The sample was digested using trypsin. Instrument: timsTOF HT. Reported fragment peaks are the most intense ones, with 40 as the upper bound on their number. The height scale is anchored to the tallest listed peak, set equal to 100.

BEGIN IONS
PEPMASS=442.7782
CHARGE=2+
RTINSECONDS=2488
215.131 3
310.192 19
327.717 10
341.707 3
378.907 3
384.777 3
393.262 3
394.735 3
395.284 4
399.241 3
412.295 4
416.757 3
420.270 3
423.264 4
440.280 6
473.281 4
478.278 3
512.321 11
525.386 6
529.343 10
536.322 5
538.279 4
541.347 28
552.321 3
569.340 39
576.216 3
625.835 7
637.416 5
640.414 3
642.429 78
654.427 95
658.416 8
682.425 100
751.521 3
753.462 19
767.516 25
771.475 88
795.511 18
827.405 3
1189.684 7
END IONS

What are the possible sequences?
IEIRGILA
Confidence in the match: near certain
Competing matches: none close

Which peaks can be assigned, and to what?
682.425 (b6), 654.427 (a6), 771.475 (y7), 642.429 (y6), 569.340 (b5), 541.347 (a5), 767.516 (a7), 753.462 (y7-H2O), 795.511 (b7), 512.321 (b4), 529.343 (y5), 552.321 (b5-NH3)

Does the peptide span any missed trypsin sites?
Yes, 1: after R4.